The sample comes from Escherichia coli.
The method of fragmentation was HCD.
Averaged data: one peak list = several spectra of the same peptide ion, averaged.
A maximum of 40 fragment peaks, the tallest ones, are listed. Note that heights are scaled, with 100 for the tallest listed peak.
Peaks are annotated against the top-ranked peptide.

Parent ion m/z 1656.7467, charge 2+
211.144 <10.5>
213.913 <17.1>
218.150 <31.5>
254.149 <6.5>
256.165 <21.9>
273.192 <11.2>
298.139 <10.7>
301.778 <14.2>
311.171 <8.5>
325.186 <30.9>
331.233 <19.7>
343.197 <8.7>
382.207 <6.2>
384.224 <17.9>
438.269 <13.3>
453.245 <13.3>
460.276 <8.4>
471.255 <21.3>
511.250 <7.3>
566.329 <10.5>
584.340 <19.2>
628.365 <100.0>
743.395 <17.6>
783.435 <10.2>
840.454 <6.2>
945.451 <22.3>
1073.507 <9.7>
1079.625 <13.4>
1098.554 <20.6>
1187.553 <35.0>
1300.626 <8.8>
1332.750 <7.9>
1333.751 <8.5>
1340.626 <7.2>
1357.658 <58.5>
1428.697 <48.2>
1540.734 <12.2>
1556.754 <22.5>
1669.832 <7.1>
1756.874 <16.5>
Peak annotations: 628.365 -> y6 | 1357.658 -> y13 | 1428.697 -> y14 | 1187.553 -> y11 | 218.150 -> y2 | 1556.754 -> y15 | 945.451 -> y9 | 256.165 -> internal AAL | 331.233 -> y3 | 384.224 -> internal AALQ | 743.395 -> y7 | 1756.874 -> y17 | 298.139 -> internal PAE | 1073.507 -> y10 | 1300.626 -> y12 | 460.276 -> y4 | 1340.626 -> y13-NH3 | 1669.832 -> y16
Peptide call: SGAFVWTT[+79.9663]Y[+79.9663]AALQSLQAGLNQSDDPAEIAK [very low]; or SGAFVWT[+79.9663]TY[+79.9663]AALQSLQAGLNQSDDPAEIAK [very low]; or S[+79.9663]GAFVWT[+79.9663]TYAALQSLQAGLNQSDDPAEIAK [very low]; or S[+79.9663]GAFVWTTY[+79.9663]AALQSLQAGLNQSDDPAEIAK [very low]
Positional isomers that this scan does not fully resolve.